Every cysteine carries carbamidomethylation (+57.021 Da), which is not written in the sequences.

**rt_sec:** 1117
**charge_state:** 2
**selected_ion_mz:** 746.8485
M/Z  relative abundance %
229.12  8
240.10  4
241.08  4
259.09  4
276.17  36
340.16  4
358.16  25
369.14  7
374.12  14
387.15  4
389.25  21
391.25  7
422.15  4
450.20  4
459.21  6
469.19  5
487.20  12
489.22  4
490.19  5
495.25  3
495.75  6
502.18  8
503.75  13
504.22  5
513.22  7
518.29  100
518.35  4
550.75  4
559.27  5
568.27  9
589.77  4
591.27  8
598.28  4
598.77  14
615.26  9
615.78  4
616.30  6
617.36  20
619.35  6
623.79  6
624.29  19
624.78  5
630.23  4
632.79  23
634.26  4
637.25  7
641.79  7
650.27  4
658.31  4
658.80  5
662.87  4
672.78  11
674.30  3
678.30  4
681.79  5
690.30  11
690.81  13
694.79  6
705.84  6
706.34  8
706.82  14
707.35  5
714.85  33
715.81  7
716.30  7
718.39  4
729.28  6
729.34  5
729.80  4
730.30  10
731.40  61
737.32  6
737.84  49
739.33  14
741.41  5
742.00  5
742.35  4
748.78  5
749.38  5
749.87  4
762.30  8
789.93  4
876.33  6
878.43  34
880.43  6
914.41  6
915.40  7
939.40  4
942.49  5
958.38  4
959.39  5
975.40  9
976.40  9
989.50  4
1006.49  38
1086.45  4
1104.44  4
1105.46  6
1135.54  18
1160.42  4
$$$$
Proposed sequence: IDEEQM(+15.99)NVEITR [confident]
Formula: C60H101N17O25S
Precursor mass error: -3.4 ppm
Intensity explained: 64%
Bonds covered: 10 of 11
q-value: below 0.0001
Observed mass: 1491.682 Da
Stretches of unproven order: T11-R12
Peak identities:
m/z 276.17: y2
m/z 389.25: y3
m/z 518.29: y4
m/z 617.36: y5
m/z 731.40: y6
m/z 878.43: y7
m/z 1006.49: y8
m/z 503.75: y8²⁺
m/z 1135.54: y9
m/z 568.27: y9²⁺
m/z 632.79: y10²⁺
m/z 690.30: y11²⁺
m/z 229.12: b2
m/z 358.16: b3
m/z 487.20: b4
m/z 615.26: b5
m/z 762.30: b6
m/z 876.33: b7
m/z 975.40: b8
m/z 1104.44: b9
m/z 942.49: y8-CH4SO
m/z 559.27: y9-H2O²⁺
m/z 623.79: y10-H2O²⁺
m/z 658.31: y11-CH4SO²⁺
m/z 681.79: y11-NH3²⁺
m/z 469.19: b4-H2O
m/z 958.38: b8-NH3
m/z 459.21: a4
m/z 714.85: p-CH4SO²⁺
m/z 737.84: p-H2O²⁺
m/z 241.08: internal-EE-H2O
m/z 259.09: internal-EE
m/z 374.12: internal-DEE
m/z 502.18: internal-DEEQ
m/z 690.81: y11²⁺+i
m/z 959.39: b8-NH3+i
m/z 976.40: b8+i

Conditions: Source species: Flavobacterium sp. F52. Enzyme used for proteolysis: trypsin. Measured on Orbitrap Fusion.